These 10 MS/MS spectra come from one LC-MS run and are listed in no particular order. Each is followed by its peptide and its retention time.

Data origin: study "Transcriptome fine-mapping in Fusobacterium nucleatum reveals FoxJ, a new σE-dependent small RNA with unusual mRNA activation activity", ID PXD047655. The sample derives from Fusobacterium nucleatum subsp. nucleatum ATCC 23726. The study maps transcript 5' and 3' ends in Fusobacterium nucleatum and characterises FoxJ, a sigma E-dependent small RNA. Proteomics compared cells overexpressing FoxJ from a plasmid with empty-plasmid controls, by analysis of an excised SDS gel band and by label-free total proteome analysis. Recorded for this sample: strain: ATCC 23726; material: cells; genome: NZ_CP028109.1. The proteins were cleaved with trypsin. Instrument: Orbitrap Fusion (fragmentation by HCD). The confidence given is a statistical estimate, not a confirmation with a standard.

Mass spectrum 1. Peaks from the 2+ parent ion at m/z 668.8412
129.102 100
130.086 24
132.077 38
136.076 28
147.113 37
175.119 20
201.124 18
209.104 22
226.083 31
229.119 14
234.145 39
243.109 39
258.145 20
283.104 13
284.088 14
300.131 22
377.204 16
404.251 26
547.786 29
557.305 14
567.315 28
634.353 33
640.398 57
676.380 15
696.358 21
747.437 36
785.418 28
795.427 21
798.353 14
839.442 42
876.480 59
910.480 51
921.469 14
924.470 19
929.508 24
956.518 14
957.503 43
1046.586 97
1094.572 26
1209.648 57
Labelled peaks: 147.11 y1+ +K | 234.15 y2+ +S | 404.25 y4+ +GI | 567.32 y5+ +Y | 696.36 y6+ +E | 795.43 y7+ +V | 924.47 y8+ +E | 1094.57 y10+ +GL | 547.79 y10++ | 243.11 b2+ +NQ | 300.13 b3+ +G | 129.10 y1-H2O+ | 130.09 y1-NH3+ | 226.08 b2-NH3+ | 283.10 b3-NH3+ | 258.15 GIS internal | 136.08 imm Y
Call: NQGLEVEYGISK
P(correct): 99%
Another precursor seems to contribute: KYGIELSSATIR (2+), giving 175.12 y1+ | 634.35 y6+ | 747.44 y7+ | 876.48 y8+ | 1046.59 y10+ | 1209.65 y11+
Eluted at 67.4 min

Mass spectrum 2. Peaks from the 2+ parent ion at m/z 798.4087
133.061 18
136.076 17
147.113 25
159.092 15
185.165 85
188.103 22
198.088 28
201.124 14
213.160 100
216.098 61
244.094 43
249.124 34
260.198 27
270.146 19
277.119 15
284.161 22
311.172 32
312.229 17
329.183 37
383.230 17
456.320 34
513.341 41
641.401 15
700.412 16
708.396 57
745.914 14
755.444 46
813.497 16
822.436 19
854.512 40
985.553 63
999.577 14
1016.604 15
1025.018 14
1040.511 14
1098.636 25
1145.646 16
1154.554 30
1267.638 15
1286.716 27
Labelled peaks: 147.11 y1+ +K | 260.20 y2+ +L | 708.40 y6+ | 822.44 y7+ +N | 1040.51 y9+ +SM | 1154.55 y10+ +N | 1267.64 y11+ +I | 216.10 b2+ +NT | 329.18 b3+ +L | 198.09 b2-H2O+ | 311.17 b3-H2O+ | 188.10 a2+ | 136.08 imm Y
Call: NTLINSMNPSTYLK
P(correct): 99%
Eluted at 93.3 min

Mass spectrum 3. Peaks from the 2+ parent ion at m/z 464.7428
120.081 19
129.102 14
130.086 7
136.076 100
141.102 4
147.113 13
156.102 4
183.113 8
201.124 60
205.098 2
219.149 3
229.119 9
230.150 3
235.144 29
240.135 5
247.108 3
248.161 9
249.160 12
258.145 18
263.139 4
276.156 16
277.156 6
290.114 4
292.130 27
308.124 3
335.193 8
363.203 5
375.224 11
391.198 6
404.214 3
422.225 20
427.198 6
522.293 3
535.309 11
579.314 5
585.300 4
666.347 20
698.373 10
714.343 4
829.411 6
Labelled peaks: 147.11 y1+ +K | 276.16 y2+ +E | 375.22 y3+ +V | 522.29 y4+ +F | 579.31 y5+ +G | 666.35 y6+ +S | 829.41 y7+ +Y | 263.14 b2+ +VY | 129.10 y1-H2O+ | 130.09 y1-NH3+ | 258.15 y2-H2O+ | 235.14 a2+ | 205.10 GF internal | 290.11 YSG-H2O internal | 292.13 SGF internal | 308.12 YSG internal | 391.20 SGFV internal | 120.08 imm F | 136.08 imm Y
Call: VYSGFVEK
P(correct): 99%
Another precursor seems to contribute: DLYISSTK (2+), giving 229.12 b2+ | 248.16 y2+ | 335.19 y3+ | 422.23 y4+ | 535.31 y5+ | 698.37 y6+
Eluted at 52.9 min

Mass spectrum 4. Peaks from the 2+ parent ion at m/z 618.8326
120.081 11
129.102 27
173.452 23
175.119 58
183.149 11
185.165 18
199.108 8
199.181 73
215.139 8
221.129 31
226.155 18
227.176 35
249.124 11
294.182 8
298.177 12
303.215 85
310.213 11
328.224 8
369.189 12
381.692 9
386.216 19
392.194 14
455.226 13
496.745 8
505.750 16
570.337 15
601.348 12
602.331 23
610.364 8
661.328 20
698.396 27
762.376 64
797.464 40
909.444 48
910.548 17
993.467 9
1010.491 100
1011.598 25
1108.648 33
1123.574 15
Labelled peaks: 175.12 y1+ +R | 303.22 y2+ +K | 661.33 y5+ +NED | 762.38 y6+ +T | 381.69 y6++ | 909.44 y7+ +F | 455.23 y7++ | 1010.49 y8+ +T | 505.75 y8++ | 1123.57 y9+ +L | 227.18 b2+ +IL | 328.22 b3+ +T | 993.47 y8-NH3+ | 496.75 y8-H2O++ | 310.21 b3-H2O+ | 199.18 a2+ | 215.14 LT internal | 221.13 TF-CO internal | 249.12 TF internal | 120.08 imm F
Call: ILTFTNEDKR
P(correct): 99%
Another precursor seems to contribute: KPTIVQAIPNR (2+), giving 226.16 b2+ | 386.22 y3+ | 570.34 y5+ | 698.40 y6+ | 797.46 y7+ | 910.55 y8+ | 1011.60 y9+ | 1108.65 y10+
Eluted at 55.0 min

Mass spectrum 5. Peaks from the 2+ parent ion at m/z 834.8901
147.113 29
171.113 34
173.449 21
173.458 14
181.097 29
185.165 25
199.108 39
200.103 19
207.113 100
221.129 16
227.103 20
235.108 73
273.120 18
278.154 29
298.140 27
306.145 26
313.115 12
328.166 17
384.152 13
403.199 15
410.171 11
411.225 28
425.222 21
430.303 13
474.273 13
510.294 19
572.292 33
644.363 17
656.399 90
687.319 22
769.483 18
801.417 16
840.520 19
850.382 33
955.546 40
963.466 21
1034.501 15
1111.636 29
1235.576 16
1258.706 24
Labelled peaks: 147.11 y1+ +K | 278.15 y2+ +M | 425.22 y3+ +F | 572.29 y4+ +F | 687.32 y5+ +D | 850.38 y6+ +Y | 963.47 y7+ +L | 1034.50 y8+ +A | 1235.58 y10+ +SN | 235.11 b2+ +AY | 306.15 b3+ +A | 207.11 a2+ | 273.12 SNA internal | 410.17 DFF internal
Call: AYAQSNALYDFFMK
P(correct): 99%
Eluted at 115.8 min

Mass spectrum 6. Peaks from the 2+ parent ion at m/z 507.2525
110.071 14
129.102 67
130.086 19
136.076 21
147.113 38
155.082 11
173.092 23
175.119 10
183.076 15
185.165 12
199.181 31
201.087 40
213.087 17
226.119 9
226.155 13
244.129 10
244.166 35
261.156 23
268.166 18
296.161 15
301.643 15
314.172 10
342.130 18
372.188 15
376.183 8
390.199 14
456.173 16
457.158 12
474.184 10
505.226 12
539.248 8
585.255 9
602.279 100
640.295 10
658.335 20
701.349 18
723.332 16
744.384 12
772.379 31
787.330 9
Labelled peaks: 147.11 y1+ +K | 376.18 y3+ +ND | 539.25 y4+ +Y | 640.30 y5+ +T | 787.33 y6+ +M(ox) | 129.10 y1-H2O+ | 130.09 y1-NH3+ | 244.13 y2-H2O+ | 723.33 y6-CH4SO+ | 199.18 a2+ | 136.08 imm Y
Call: LIM(ox)TYNDK
P(correct): 99%
Another precursor seems to contribute: EAIVPDENK (2+), giving 201.09 b2+ | 261.16 y2+ | 314.17 b3+ | 390.20 y3+ | 505.23 y4+ | 602.28 y5+ | 701.35 y6+
Eluted at 42.2 min

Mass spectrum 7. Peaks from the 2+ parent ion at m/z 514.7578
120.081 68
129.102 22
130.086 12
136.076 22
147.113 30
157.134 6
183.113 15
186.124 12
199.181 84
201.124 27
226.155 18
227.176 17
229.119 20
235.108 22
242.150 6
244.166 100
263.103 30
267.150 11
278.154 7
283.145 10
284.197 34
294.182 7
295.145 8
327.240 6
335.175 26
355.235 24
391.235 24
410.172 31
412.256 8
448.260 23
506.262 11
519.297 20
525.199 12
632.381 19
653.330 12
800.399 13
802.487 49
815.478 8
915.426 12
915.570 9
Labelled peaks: 147.11 y1+ +K | 244.17 y2+ +P | 391.24 y3+ +F | 506.26 y4+ +D | 653.33 y5+ +F | 800.40 y6+ +F | 915.43 y7+ +D | 229.12 b2+ +ID | 129.10 y1-H2O+ | 130.09 y1-NH3+ | 226.16 y2-H2O+ | 201.12 a2+ | 410.17 DFF internal | 525.20 DFFD internal | 120.08 imm F
Call: IDFFDFPK
P(correct): 99%
Another precursor seems to contribute: IIGILALGMK (2+), giving 227.18 b2+ | 278.15 y2+ | 284.20 b3+ | 335.18 y3+ | 448.26 y4+ | 519.30 y5+ | 632.38 y6+ | 802.49 y8+ | 915.57 y9+
Eluted at 108.5 min

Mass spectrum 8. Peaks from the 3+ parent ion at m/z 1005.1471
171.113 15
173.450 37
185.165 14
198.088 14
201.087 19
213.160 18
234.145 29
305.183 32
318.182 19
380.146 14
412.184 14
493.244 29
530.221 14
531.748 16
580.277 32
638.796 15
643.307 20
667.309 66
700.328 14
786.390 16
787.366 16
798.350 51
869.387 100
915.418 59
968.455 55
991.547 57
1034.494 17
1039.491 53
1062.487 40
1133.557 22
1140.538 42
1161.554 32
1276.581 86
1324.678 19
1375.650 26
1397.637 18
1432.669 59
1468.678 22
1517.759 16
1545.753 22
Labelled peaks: 234.15 y2+ +SK | 305.18 y3+ +A | 493.24 y5+ +GM | 580.28 y6+ +S | 667.31 y7+ +S | 798.35 y8+ +M | 869.39 y9+ +A | 968.46 y10+ +V | 1039.49 y11+ +A | 1140.54 y12+ +T | 1397.64 y14+ +EQ | 1468.68 y15+ +A | 530.22 b4+ | 643.31 b5+ +L | 700.33 b6+ +G | 787.37 b7+ +S | 915.42 b8+ +Q | 1062.49 b9+ +F | 531.75 b9++ | 1161.55 b10+ +V | 1276.58 b11+ +D | 638.80 b11++ | 1375.65 b12+ +V | 1432.67 b13+ +G | 1545.75 b14+ +I | 1034.49 a9+ | 1133.56 a10+ | 1517.76 a14+ | 171.11 LG internal | 201.09 AE internal
Call: ERDELGSQFVDVGIAEQTAVAMSSGMASK
P(correct): 99%
Eluted at 116.6 min

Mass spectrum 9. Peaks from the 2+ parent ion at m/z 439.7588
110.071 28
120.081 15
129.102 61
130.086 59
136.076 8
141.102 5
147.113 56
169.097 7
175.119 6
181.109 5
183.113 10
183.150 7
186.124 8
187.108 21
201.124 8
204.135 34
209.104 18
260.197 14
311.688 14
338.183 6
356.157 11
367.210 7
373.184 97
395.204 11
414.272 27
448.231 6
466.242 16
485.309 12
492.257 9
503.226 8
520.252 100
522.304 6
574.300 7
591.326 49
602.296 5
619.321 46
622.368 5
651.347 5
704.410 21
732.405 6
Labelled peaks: 147.11 y1+ +K | 260.20 y2+ +L | 373.18 b3+ +RTD | 520.25 b4+ +F | 619.32 b5+ +V | 732.41 b6+ +L | 129.10 y1-H2O+ | 130.09 y1-NH3+ | 356.16 b3-NH3+ | 503.23 b4-NH3+ | 602.30 b5-NH3+ | 492.26 a4+ | 591.33 a5+ | 704.41 a6+ | 120.08 imm F
Call: RTDFVLK
P(correct): 95%
Eluted at 51.6 min

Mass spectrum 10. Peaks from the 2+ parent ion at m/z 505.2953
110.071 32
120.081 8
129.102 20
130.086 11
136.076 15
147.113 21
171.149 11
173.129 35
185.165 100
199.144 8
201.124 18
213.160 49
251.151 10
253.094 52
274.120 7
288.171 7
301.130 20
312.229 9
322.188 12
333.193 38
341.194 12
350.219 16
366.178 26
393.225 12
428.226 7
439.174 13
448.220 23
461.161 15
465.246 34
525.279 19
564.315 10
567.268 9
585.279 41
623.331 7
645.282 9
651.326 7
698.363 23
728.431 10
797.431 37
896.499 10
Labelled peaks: 147.11 y1+ +K | 333.19 y2+ +W | 448.22 y3+ +D | 585.28 y4+ +H | 698.36 y5+ +I | 797.43 y6+ +V | 896.50 y7+ +V | 213.16 b2+ +IV | 312.23 b3+ +V | 129.10 y1-H2O+ | 130.09 y1-NH3+ | 567.27 y4-H2O+ | 185.17 a2+ | 171.15 VV-CO internal | 199.14 VV internal | 251.15 IH internal | 253.09 HD internal | 350.22 VIH internal | 366.18 IHD internal | 439.17 HDW internal | 465.25 VIHD internal | 110.07 imm H
Call: IVVIHDWK
P(correct): 99%
Another precursor seems to contribute: YHC(cam)LAIDLPSHGK (3+), giving 301.13 b2+ | 341.19 y3+ | 428.23 y4+ | 461.16 b3+ | 525.28 y5+ | 645.28 b5+
Eluted at 64.2 min